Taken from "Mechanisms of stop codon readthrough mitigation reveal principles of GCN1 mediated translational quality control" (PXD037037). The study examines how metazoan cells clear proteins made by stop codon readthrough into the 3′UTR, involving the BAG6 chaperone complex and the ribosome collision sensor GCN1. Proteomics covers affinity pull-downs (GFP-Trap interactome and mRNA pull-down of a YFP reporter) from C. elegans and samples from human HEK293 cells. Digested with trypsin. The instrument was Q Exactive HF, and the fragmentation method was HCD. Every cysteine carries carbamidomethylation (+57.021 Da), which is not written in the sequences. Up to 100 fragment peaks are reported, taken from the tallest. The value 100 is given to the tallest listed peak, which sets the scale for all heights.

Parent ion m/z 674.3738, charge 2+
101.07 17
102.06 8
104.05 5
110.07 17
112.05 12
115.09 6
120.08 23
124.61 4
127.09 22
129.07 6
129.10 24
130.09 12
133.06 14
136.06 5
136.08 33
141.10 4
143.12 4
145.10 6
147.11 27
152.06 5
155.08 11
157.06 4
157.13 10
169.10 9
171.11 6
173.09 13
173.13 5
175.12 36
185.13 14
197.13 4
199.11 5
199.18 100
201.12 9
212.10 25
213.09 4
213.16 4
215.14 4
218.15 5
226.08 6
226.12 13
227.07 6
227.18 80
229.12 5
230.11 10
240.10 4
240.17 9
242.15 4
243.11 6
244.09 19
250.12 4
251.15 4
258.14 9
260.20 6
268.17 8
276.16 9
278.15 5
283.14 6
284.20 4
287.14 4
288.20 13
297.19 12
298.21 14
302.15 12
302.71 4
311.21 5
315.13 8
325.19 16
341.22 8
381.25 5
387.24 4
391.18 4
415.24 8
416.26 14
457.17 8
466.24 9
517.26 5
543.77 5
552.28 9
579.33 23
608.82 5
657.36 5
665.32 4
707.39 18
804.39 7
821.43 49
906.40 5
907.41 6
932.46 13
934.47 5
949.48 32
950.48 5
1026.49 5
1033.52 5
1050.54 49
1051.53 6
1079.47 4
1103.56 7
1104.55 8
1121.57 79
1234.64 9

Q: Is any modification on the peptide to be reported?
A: No reportable modification.

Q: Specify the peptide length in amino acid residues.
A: Length: 11 residues.

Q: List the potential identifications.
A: ILATQNQYQLR - firm, 99%

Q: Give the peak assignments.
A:
| m/z | ion |
|---|---|
| 101.07 | immonium Q |
| 136.08 | immonium Y |
| 145.10 | int(AT-CO) |
| 155.08 | int(AT-H2O) |
| 157.13 | int(LA-CO) |
| 173.09 | int(AT) |
| 175.12 | y1 |
| 185.13 | int(LA) |
| 199.18 | a2 |
| 212.10 | int(TQ-H2O) |
| 227.18 | b2 |
| 230.11 | int(TQ) |
| 242.15 | int(QL) |
| 243.11 | int(QN) |
| 288.20 | y2 |
| 298.21 | b3 |
| 381.25 | b4-H2O |
| 416.26 | y3 |
| 517.26 | y8-NH3^2 |
| 552.28 | y9-H2O^2 |
| 579.33 | y4 |
| 608.82 | y10-H2O^2 |
| 707.39 | y5 |
| 804.39 | y6-NH3 |
| 821.43 | y6 |
| 932.46 | y7-NH3 |
| 949.48 | y7 |
| 1050.54 | y8 |
| 1103.56 | y9-H2O |
| 1104.55 | y9-NH3 |
| 1121.57 | y9 |
| 1234.64 | y10 |

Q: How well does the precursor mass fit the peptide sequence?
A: A theoretical m/z of 674.3726 puts the error at +1.8 ppm.